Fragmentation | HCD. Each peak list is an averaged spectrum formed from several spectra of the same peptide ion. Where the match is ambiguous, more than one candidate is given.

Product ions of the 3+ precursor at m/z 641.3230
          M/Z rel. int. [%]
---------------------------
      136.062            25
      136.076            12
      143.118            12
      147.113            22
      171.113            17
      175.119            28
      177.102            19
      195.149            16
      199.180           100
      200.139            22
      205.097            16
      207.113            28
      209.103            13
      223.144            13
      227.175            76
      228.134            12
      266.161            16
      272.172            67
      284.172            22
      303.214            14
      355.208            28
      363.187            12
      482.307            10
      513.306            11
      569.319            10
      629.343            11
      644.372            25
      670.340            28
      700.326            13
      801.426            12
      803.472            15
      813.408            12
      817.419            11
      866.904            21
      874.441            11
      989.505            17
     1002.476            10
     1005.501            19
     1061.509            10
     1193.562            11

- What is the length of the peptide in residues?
  It contains 18 residues.

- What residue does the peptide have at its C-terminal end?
  Residue: lysine (K).

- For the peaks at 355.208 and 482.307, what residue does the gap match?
  Spacing 127.099 -> leucine or isoleucine (L/I) with methylation, residue mass 127.100.

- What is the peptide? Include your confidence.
  ILVAC[+57.0215]GT[+14.0157]GMSTSTM[+15.9949]I[+14.0157]AHK [90%]; else ILVAC[+57.0215]GT[+14.0157]GM[+15.9949]STSTMI[+14.0157]AHK [10%]

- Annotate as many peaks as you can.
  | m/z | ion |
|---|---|
| 147.113 | y1+ |
| 199.180 | a2+ |
| 227.175 | b2+ |
| 266.161 | y2-H2O+ |
| 284.172 | y2+ |
| 355.208 | y3+ |
| 482.307 | y4+ |
| 629.343 | y5+ |
| 817.419 | y7+ |
| 1005.501 | y9+ |
| 1193.562 | y11+ |

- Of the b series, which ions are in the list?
  b2.

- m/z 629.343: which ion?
  Peak at m/z 629.343, assigned y5+: the last 5 residues (MIAHK), charge 1+.